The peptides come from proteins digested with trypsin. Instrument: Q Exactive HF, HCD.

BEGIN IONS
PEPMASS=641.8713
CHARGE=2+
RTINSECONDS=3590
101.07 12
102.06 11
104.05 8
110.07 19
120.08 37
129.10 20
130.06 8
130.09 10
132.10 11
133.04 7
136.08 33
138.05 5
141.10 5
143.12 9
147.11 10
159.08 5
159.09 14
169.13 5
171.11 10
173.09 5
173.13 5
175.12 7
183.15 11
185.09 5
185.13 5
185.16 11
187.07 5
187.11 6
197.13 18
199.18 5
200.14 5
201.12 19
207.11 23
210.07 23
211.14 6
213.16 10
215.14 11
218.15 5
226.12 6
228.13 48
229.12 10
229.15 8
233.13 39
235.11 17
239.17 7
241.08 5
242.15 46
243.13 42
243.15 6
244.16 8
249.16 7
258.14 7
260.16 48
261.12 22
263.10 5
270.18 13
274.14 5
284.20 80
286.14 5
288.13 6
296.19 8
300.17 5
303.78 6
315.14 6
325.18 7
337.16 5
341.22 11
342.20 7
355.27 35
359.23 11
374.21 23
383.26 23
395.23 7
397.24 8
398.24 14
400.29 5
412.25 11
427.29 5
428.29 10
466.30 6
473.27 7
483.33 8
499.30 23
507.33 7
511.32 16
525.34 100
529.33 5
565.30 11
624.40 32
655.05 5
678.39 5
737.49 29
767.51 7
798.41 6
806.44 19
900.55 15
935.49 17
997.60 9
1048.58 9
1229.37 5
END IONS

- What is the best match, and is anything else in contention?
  {"GDLPYLVPPIAK": "99%"}

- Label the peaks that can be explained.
  525.34	y5
136.08	Y immonium
624.40	y6
737.49	y7
374.21	int LPY
499.30	y9^2
129.10	y1-H2O
201.12	y2-NH3
900.55	y8
130.09	y1-NH3
428.29	y4
147.11	y1
997.60	y9
473.27	int PYLV
258.14	a3
286.14	b3
218.15	y2
200.14	y2-H2O

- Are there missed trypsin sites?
  Missed sites: 0.

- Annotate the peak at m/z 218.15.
  At m/z 218.15: y2, corresponding to the last 2 residues (AK), charge 1+.

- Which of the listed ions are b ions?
  b3.

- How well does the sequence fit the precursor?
  Compared with the calculated m/z (641.8739), the error amounts to -4.1 ppm.